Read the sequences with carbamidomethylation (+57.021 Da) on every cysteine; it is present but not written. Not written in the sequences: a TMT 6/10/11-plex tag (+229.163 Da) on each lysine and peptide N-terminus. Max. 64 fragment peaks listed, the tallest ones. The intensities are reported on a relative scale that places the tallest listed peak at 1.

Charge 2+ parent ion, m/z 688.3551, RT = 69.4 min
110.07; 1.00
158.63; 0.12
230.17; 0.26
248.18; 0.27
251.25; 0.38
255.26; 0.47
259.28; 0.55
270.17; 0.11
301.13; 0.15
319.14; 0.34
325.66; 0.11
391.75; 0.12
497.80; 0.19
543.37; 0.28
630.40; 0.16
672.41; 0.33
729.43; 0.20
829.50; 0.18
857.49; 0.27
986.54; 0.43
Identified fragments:
- 319.14: y2 +HY
- 543.37: b3 +SLL
- 672.41: b4 +E
- 729.43: b5 +G
- 857.49: b6 +Q
- 986.54: b7 +E
- 301.13: y2-H2O
- 110.07: immonium H
- 230.17: cleaved tag
Match: SLLEGQEAHY, 0.99
Elemental formula: C58[13C]4H95N14[15N]O20
Calculated monoisotopic mass: 1374.6982 Da
Precursor error: -1.9 ppm
Explained intensity: 55%
Bonds covered: 6 of 9
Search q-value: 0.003
Protein match: Keratin, type I cytoskeletal 19 (Krt19, P19001)
Protein positions: 385-394
Taxon: Mus musculus
Observed mass: 1374.696 Da
Specificity: one end was not made by the enzyme

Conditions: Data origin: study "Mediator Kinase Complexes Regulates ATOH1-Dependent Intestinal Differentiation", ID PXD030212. The sample was taken from Mus musculus. Sample details: material: small intestinal organoids. The proteins were cleaved with trypsin. Instrument for these spectra: Orbitrap Exploris 480.